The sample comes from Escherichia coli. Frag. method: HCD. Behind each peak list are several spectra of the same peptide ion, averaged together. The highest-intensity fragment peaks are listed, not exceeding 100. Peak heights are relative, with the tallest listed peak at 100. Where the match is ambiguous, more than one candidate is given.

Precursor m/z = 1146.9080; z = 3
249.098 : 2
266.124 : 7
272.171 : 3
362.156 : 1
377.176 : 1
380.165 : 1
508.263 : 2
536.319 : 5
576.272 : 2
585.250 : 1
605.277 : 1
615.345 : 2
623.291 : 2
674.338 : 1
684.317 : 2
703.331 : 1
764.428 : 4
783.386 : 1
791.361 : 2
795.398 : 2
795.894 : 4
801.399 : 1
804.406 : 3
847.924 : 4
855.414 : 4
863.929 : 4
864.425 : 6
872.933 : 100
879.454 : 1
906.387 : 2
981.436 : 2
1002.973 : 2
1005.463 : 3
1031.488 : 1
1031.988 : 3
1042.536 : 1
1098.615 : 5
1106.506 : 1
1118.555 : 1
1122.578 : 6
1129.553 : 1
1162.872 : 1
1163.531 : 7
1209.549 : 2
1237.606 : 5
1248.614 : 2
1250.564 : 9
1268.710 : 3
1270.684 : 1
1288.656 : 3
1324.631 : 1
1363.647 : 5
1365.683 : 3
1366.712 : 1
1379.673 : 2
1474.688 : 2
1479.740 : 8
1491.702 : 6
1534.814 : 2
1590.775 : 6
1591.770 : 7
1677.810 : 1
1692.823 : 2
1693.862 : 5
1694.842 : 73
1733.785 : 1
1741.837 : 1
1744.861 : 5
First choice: DDIVPSRHVKVETTDGVVQLSGTVDSQAQSDR (90%)
Backbone bonds with an ion: 13 of 31; Residues whose order the peaks leave open: D1-R7, H8-D15, G16-V17, S26-Q27, A28-Q29, S30-R32
Peak annotations:
- y3, 377.18
- y5, 576.27
- b11-NH3++, 615.35
- b7, 783.39
- y7, 791.36
- y15++, 795.89
- y8, 906.39
- y9, 1005.46
- y10, 1106.51
- y11, 1163.53
- y12, 1250.56
- y13, 1363.65
- y14-NH3, 1474.69
- y14, 1491.70
- y15, 1590.78
- y15 isotope, 1591.77
- b15, 1692.82